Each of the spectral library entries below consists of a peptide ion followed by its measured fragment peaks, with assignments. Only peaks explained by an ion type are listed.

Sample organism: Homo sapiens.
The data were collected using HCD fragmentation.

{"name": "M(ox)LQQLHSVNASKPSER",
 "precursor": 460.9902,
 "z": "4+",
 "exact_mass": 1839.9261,
 "mz": [110.072, 175.120, 233.133, 244.628, 286.155, 352.199, 391.194, 404.546, 404.881, 442.249, 444.733, 444.991, 445.241, 488.248, 527.617, 529.277, 537.785, 565.311, 566.332, 597.315, 606.315, 616.344, 662.858, 703.374, 888.470],
 "relInt": [965, 1396, 1926, 3730, 459, 376, 1205, 454, 489, 650, 951, 4329, 3513, 10000, 500, 618, 1989, 539, 373, 427, 839, 703, 393, 811, 560],
 "label": ["immonium H", "y1", "a2", "y4++", "y2-H2O", "y6++", "y3", "y11+++", "y11+++ isotope", "y12+++", "y8++", "p-CH4SO++++", "p-CH4SO++++ isotope", "y4", "y14+++", "y10-NH3++", "y10++", "y15+++", "b5-CH4SO", "y11-H2O++", "y11++", "y5", "y12++", "y6", "y8"]}
ID confidence: 99%